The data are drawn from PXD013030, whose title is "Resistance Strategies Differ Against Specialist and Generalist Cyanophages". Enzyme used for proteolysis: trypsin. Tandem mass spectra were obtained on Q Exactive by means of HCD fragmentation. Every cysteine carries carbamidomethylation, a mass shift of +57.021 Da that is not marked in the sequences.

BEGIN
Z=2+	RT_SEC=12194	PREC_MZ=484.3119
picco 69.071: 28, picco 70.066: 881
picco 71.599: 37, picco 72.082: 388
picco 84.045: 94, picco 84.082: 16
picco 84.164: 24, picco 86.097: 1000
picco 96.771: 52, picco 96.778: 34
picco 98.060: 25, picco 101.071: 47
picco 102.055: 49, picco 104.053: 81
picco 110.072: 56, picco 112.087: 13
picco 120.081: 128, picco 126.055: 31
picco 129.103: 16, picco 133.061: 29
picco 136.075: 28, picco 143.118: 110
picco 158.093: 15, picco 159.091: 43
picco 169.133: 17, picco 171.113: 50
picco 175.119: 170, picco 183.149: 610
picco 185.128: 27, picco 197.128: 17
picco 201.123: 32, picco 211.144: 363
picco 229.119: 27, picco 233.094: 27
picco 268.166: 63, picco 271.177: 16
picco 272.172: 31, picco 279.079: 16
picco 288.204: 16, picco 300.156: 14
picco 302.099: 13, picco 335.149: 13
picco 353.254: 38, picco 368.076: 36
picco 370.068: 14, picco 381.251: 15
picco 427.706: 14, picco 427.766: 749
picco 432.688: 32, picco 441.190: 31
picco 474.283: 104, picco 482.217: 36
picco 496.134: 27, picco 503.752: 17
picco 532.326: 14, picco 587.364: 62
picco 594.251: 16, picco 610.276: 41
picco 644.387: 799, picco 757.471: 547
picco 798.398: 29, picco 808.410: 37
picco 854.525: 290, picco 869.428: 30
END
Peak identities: 175.119 is y(1), 288.204 is y(2), 587.364 is y(4), 644.387 is y(5), 757.471 is y(6), 854.525 is y(7), 427.766 is y(7)++, 211.144 is b(2), 381.251 is b(4), 158.093 is y(1)-NH3, 271.177 is y(2)-NH3, 183.149 is a(2), 353.254 is a(4), 143.118 is internal LG-CO, 171.113 is internal LG, 268.166 is internal PLG, 70.066 is P immonium, 86.097 is L/I immonium, 112.087 is R-NH3 immonium, 159.091 is W immonium
Potential peptides: {"LPLGWLIR": "uncertain, 40%", "PLLGWLIR": "outside chance, 35%"}
The peaks leave doubt about the order of one residue pair.
Precursor neutral mass: 966.609 Da